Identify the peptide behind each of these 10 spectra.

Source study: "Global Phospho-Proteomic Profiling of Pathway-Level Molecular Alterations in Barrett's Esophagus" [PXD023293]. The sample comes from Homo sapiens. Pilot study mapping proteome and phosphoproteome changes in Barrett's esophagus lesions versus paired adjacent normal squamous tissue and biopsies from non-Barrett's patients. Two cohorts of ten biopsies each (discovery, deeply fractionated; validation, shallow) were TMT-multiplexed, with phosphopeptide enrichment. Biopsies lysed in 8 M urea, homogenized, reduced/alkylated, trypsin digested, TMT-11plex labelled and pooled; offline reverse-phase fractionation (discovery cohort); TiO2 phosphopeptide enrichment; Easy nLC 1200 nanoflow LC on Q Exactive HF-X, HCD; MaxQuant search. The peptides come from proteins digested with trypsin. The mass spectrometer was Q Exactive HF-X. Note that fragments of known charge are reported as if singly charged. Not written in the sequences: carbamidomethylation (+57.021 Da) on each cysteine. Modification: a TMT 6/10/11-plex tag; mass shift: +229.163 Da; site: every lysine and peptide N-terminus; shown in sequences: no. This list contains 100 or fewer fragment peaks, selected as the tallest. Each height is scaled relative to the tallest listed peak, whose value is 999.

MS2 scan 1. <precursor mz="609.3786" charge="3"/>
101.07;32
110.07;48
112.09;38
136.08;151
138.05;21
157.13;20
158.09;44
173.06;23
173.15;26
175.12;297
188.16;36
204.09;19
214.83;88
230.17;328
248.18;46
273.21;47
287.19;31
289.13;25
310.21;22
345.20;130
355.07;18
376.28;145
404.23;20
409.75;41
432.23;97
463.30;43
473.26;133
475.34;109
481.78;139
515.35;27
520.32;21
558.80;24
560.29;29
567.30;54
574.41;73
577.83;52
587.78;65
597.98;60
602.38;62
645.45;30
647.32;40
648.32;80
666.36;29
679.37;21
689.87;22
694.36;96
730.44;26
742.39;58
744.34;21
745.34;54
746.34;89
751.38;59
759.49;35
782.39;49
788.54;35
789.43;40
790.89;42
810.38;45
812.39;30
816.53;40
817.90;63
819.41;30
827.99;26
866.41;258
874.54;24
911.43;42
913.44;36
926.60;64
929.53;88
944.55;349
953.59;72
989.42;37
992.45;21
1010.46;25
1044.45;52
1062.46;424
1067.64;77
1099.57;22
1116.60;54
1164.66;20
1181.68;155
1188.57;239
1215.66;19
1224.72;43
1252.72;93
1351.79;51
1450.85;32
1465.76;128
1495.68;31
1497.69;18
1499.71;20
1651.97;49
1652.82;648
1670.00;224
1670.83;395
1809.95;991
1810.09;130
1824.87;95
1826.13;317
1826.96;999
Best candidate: KQTHNNAVVK 90%
Elemental formula: C72[13C]12H143N20[15N]3O21; Error: -0.2 ppm; Matched intensity: 17%; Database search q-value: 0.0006; Precursor neutral mass: 1825.114 Da
Fragment matches:
101.07,imm(Q)
110.07,imm(H)
230.17,cleaved tag
376.28,y1
475.34,y2
574.41,y3
645.45,y4
759.49,y5
788.54,a3
816.53,b3
953.59,b4
1067.64,b5
1164.66,b6-NH3
1181.68,b6
1224.72,a7
1252.72,b7
1351.79,b8
1450.85,b9
1826.13,parent

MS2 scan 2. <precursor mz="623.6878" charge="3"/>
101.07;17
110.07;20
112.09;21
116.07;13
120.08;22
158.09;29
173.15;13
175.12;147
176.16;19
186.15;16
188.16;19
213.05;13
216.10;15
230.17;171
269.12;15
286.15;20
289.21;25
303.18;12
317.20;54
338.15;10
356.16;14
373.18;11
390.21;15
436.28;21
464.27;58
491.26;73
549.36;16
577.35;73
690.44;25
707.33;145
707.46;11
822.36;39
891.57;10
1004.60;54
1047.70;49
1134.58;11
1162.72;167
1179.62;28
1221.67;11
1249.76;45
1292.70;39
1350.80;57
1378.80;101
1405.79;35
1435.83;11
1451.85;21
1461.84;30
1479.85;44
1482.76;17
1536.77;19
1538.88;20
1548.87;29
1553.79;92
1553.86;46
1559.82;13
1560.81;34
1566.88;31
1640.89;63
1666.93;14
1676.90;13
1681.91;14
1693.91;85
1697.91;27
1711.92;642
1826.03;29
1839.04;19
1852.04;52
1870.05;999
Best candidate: SFLLKDSETSQR 99%
Elemental formula: C76[13C]8H139N19[15N]2O26; Error: +0.3 ppm; Matched intensity: 41%; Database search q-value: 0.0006; Precursor neutral mass: 1868.042 Da
Fragment matches:
101.07,imm(Q)
112.09,imm(R-NH3)
120.08,imm(F)
158.09,y1-NH3
175.12,y1
230.17,cleaved tag
286.15,y2-NH3
289.21,a1
303.18,y2
317.20,b1
373.18,y3-NH3
390.21,y3
436.28,a2
464.27,b2
491.26,y4
549.36,a3
577.35,b3
690.44,b4
707.33,y6
822.36,y7
1047.70,b5
1162.72,b6
1179.62,y8
1249.76,b7
1292.70,y9
1350.80,a8
1378.80,b8
1405.79,y10
1451.85,a9
1461.84,b9-H2O
1479.85,b9
1538.88,a10
1548.87,b10-H2O
1566.88,b10

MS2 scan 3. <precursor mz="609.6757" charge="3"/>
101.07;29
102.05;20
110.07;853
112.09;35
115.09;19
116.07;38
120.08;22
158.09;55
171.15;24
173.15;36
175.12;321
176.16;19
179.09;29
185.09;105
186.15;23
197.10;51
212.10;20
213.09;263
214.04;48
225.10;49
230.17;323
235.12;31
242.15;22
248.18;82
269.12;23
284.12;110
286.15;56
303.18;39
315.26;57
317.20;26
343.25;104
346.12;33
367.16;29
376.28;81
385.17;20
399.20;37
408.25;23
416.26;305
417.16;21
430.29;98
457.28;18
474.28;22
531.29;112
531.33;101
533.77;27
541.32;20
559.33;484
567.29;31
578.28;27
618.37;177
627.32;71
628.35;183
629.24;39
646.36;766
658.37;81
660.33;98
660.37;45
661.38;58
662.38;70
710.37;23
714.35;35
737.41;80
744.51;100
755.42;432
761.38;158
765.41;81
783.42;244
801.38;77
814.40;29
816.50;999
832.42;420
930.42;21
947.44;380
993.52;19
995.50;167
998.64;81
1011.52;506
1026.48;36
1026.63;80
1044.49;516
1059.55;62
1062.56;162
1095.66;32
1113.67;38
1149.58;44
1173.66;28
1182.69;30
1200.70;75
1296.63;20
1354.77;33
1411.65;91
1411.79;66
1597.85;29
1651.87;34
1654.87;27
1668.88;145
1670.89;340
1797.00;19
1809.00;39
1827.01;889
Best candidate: GGKDPLSSPGGPGSR 99%
Elemental formula: C72[13C]8H133N21[15N]2O25; Error: +0.0 ppm; Matched intensity: 30%; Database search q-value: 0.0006; Precursor neutral mass: 1826.005 Da
Fragment matches:
112.09,imm(R-NH3)
158.09,y1-NH3
175.12,y1
230.17,cleaved tag
399.20,y4-NH3
457.28,b5^2+
627.32,y7
714.35,y8
801.38,y9
816.50,b4
993.52,y11-H2O
998.64,a6
1011.52,y11
1026.63,b6
1095.66,b7-H2O
1113.67,b7
1182.69,b8-H2O
1200.70,b8
1354.77,b10
1411.79,b11
1827.01,parent

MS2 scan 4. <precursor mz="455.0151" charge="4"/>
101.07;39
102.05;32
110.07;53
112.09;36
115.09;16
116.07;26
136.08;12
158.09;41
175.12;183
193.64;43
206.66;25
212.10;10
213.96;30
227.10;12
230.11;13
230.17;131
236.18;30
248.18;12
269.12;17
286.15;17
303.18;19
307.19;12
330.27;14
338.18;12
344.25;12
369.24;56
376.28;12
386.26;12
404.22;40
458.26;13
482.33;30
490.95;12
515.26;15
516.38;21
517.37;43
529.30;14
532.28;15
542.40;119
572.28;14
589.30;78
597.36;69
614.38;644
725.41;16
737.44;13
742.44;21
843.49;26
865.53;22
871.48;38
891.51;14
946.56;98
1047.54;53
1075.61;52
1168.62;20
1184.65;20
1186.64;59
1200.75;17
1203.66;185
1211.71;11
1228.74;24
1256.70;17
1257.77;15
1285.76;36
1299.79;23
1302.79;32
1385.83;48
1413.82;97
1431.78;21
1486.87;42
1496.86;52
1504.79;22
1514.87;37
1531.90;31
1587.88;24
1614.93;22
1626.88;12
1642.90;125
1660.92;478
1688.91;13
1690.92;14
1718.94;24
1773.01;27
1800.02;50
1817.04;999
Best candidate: RLDQEKGQTQR 99%
Elemental formula: C70[13C]8H135N23[15N]2O24; Error: -0.4 ppm; Matched intensity: 68%; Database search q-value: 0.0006; Precursor neutral mass: 1816.031 Da
Fragment matches:
101.07,imm(Q)
102.05,imm(E)
112.09,imm(R-NH3)
158.09,y1-NH3
175.12,y1
193.64,b1^2+
212.10,internal-QT-H2O
230.11,internal-QT
230.17,cleaved tag
286.15,y2-NH3
303.18,y2
404.22,y3
482.33,b2-NH3
515.26,y4-NH3
529.30,y7-H2O^2+
532.28,y4
572.28,y5-NH3
589.30,y5
597.36,b3-NH3
614.38,b3
725.41,b4-NH3
742.44,b4
843.49,a5
871.48,b5
946.56,y6
1075.61,y7
1186.64,y8-NH3
1200.75,a6
1203.66,y8
1211.71,b6-NH3
1228.74,b6
1257.77,a7
1285.76,b7
1385.83,a8
1413.82,b8
1431.78,y10
1486.87,a9
1496.86,b9-H2O
1514.87,b9
1817.04,parent

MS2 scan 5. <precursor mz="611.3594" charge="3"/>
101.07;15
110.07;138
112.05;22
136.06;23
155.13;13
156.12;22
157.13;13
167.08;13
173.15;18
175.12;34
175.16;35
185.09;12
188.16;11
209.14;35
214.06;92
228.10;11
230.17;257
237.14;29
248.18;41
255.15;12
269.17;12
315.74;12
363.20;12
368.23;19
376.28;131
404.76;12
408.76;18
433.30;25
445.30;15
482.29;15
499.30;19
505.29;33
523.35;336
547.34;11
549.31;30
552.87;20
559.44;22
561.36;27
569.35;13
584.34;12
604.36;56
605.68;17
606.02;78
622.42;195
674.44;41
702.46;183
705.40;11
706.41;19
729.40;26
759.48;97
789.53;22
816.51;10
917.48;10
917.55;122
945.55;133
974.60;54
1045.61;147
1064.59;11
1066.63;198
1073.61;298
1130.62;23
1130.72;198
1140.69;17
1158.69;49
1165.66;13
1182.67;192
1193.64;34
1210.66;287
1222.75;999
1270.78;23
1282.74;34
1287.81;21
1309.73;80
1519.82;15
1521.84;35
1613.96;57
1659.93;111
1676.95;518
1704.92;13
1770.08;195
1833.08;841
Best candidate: KDNEQHVFK 99%
Elemental formula: C74[13C]12H137N18[15N]3O22; Error: +0.2 ppm; Matched intensity: 38%; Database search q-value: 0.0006; Precursor neutral mass: 1831.056 Da
Fragment matches:
101.07,imm(Q)
110.07,imm(H)
230.17,cleaved tag
376.28,y1
408.76,b3^2+
523.35,y2
559.44,a1
622.42,y3
702.46,b2
759.48,y4
816.51,b3
917.55,a4
945.55,b4
1045.61,a5
1073.61,b5
1130.62,y7
1182.67,a6
1193.64,b6-NH3
1210.66,b6
1309.73,b7

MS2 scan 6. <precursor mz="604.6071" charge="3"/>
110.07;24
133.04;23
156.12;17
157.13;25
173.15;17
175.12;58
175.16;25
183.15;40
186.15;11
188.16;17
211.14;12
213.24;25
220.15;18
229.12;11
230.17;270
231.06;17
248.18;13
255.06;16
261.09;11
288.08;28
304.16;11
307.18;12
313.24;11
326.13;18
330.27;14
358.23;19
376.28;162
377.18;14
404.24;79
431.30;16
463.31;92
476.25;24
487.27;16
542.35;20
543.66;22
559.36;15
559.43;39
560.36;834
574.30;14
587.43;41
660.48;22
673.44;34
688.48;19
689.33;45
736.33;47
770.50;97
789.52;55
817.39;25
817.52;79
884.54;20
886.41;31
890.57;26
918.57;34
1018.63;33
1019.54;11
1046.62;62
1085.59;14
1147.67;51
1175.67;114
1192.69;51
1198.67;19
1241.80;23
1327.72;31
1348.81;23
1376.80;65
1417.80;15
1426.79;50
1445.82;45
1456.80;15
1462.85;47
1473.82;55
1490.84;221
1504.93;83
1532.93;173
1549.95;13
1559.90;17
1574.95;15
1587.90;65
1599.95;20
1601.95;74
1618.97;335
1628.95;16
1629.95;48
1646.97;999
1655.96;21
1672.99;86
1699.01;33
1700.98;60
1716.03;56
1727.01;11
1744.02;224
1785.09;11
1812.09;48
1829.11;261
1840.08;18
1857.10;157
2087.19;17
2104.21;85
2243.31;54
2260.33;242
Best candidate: QESDQCVMEVSDR 90%
Elemental formula: C68[13C]4H119N20[15N]O29S2; Error: -1.9 ppm; Matched intensity: 8%; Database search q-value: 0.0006; Precursor neutral mass: 1810.799 Da
Fragment matches:
133.04,imm(C(cam))
175.12,y1
230.17,cleaved tag
358.23,b1
377.18,y3
476.25,y4
487.27,b2
574.30,b3
689.33,b4
736.33,y6
817.39,b5

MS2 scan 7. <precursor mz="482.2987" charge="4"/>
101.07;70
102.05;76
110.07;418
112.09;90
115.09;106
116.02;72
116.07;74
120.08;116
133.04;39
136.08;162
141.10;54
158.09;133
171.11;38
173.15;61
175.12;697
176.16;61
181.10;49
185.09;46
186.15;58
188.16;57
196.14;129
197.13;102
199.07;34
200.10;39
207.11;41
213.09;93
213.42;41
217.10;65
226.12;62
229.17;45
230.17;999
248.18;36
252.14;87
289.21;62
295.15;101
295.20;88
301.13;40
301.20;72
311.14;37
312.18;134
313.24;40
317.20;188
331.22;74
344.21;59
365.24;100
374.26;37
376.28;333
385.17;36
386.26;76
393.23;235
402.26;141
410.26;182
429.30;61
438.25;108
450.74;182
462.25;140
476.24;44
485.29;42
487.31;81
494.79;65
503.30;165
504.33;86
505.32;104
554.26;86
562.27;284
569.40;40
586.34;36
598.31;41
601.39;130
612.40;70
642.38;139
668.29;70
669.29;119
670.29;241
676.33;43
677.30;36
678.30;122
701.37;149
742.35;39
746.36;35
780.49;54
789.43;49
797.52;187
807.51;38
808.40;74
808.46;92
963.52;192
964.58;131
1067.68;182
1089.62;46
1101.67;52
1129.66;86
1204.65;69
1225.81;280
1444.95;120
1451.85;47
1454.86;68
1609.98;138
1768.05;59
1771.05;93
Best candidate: SPTADAKPAPKR 90%
Elemental formula: C77[13C]12H151N20[15N]3O23; Error: -0.5 ppm; Matched intensity: 31%; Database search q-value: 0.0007; Precursor neutral mass: 1925.166 Da
Fragment matches:
112.09,imm(R-NH3)
158.09,y1-NH3
175.12,y1
230.17,cleaved tag
289.21,a1
317.20,b1
385.17,internal-PTAD
386.26,a2
487.31,a3
586.34,b4
612.40,y3-NH3
701.37,b5
780.49,y5-NH3
797.52,y5
1101.67,a7
1129.66,b7
1225.81,y7
1609.98,y11

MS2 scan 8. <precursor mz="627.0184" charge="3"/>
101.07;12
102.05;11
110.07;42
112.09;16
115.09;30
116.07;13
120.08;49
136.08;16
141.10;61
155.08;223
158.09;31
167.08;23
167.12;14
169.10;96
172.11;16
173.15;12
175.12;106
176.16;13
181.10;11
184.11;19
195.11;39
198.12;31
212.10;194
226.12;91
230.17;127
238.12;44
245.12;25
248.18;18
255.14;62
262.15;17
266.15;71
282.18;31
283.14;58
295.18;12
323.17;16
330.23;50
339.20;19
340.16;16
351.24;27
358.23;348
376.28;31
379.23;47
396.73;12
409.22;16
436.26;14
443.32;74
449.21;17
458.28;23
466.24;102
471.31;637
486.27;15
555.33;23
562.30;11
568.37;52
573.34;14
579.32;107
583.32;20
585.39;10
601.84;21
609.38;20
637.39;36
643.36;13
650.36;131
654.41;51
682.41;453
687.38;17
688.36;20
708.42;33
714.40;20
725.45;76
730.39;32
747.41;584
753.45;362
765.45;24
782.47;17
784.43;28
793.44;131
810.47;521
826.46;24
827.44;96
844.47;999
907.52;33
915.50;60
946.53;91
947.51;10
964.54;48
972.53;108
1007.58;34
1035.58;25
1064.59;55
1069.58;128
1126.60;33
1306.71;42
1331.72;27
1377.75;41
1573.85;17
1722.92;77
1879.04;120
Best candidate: QLPNAGPGAPPALGFSR 99%
Elemental formula: C82[13C]4H136N23[15N]O23; Error: +1.0 ppm; Matched intensity: 88%; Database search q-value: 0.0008; Precursor neutral mass: 1878.033 Da
Fragment matches:
101.07,imm(Q)
112.09,imm(R-NH3)
120.08,imm(F)
141.10,internal-AP-CO
155.08,internal-GP
158.09,y1-NH3
167.12,internal-PP-CO
169.10,internal-AP
175.12,y1
184.11,internal-PN-CO
195.11,internal-PP
212.10,internal-PN
226.12,internal-AGP
230.17,cleaved tag
245.12,y2-NH3
262.15,y2
266.15,internal-APP
282.18,internal-PAL
283.14,internal-PNA
323.17,internal-PGAP
330.23,a1
339.20,internal-PALG
340.16,internal-PNAG
358.23,b1
379.23,internal-PPAL
409.22,y3
436.26,internal-PPALG
443.32,a2
449.21,y4-NH3
466.24,y4
471.31,b2
486.27,internal-PALGF
562.30,y5-NH3
568.37,b3
579.32,y5
583.32,internal-PPALGF
650.36,y6
654.41,a4
682.41,b4
725.45,a5
730.39,y7-NH3
747.41,y7
753.45,b5
782.47,a6
793.44,b6-NH3
810.47,b6
826.46,y8-H2O
827.44,y8-NH3
844.47,y8
907.52,b7
915.50,y9
946.53,b8-H2O
947.51,b8-NH3
964.54,b8
972.53,y10
1007.58,a9
1035.58,b9
1069.58,y11
1126.60,y12
1879.04,parent

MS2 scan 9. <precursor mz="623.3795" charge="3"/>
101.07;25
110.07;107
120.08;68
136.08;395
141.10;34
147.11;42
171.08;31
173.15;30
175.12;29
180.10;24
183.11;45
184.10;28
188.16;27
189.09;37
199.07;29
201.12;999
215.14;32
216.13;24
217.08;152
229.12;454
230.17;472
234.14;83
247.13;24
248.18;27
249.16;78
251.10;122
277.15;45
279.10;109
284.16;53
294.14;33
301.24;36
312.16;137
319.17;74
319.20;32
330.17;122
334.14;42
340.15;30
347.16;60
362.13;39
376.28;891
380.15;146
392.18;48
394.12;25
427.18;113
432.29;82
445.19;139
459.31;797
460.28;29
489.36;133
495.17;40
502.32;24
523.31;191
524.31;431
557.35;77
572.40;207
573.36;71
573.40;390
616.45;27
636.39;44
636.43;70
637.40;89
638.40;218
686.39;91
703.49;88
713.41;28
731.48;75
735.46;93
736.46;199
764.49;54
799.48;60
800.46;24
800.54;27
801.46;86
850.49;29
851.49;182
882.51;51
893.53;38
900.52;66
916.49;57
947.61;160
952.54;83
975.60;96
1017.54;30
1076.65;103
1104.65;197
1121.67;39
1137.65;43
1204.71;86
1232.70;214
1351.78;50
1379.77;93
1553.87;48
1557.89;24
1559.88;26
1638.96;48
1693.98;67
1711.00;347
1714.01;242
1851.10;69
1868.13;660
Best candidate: GKSPFEQFLK 99%
Elemental formula: C80[13C]12H145N16[15N]3O21; Error: -0.5 ppm; Matched intensity: 29%; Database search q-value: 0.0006; Precursor neutral mass: 1867.117 Da
Fragment matches:
101.07,imm(Q)
120.08,imm(F)
230.17,cleaved tag
376.28,y1
489.36,y2
616.45,a2
636.43,y3
703.49,a3
731.48,b3
764.49,y4
893.53,y5
947.61,a5
975.60,b5
1076.65,a6
1104.65,b6
1137.65,y7
1204.71,a7
1232.70,b7
1351.78,a8
1379.77,b8
1868.13,parent

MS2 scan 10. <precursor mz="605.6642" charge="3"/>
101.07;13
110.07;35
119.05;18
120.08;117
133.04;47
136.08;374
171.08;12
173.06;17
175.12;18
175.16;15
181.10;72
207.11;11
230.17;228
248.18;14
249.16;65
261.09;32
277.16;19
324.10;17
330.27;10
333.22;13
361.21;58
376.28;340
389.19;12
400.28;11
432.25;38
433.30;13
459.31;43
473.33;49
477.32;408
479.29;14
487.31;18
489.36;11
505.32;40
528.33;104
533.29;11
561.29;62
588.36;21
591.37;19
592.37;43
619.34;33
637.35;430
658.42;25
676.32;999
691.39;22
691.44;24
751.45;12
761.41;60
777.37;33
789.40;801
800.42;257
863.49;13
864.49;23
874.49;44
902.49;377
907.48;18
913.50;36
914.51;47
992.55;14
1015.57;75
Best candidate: MAEDLILYCTK 99%
Elemental formula: C75[13C]8H137N15[15N]2O23S2; Error: -0.9 ppm; Matched intensity: 83%; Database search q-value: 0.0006; Precursor neutral mass: 1813.971 Da
Fragment matches:
133.04,imm(C(cam))
136.08,imm(Y)
230.17,cleaved tag
249.16,internal-LY-CO
277.16,internal-LY
324.10,internal-YC
333.22,a1
361.21,b1
376.28,y1
432.25,b2
459.31,y2-H2O
477.32,y2
533.29,a3
561.29,b3
619.34,y3-H2O
637.35,y3
676.32,b4
761.41,a5
789.40,b5
800.42,y4
874.49,a6
902.49,b6
913.50,y5
1015.57,b7